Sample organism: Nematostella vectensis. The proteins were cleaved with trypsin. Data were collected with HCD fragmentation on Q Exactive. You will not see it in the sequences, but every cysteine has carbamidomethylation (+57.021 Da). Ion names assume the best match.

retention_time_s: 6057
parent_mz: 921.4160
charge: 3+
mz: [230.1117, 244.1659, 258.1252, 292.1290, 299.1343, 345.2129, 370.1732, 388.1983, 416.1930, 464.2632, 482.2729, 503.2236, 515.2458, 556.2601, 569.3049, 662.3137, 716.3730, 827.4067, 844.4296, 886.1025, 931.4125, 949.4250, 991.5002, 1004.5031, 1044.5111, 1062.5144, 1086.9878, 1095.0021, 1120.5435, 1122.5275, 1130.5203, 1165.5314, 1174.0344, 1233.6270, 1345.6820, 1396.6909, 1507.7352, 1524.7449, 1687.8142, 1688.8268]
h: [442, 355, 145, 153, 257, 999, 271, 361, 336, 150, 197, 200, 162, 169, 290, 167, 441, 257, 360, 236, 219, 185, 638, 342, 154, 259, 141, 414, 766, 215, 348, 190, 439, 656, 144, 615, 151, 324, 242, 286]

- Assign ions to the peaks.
  230.1117 [b3+], 258.1252 [int. AW], 292.1290 [int. QY], 345.2129 [y3+], 388.1983 [a4+], 416.1930 [b4+], 464.2632 [y4-H2O+], 482.2729 [y4+], 503.2236 [b5+], 569.3049 [y5+], 716.3730 [y6+], 827.4067 [y7-NH3+], 844.4296 [y7+], 991.5002 [y8+], 1095.0021 [y18++], 1120.5435 [y9+], 1130.5203 [y19++], 1165.5314 [y20-NH3++], 1174.0344 [y20++], 1233.6270 [y10+], 1396.6909 [y11+], 1507.7352 [y12-NH3+], 1524.7449 [y12+], 1687.8142 [y13+], 1688.8268 [y13+ isotope]

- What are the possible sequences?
  TGAWSAGSNDQYQYLEFQFSHPTK
Match confidence: 90%

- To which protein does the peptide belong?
  Uncharacterized protein (NEMVEDRAFT_v1g247592, A7SV43), residues 849 to 872.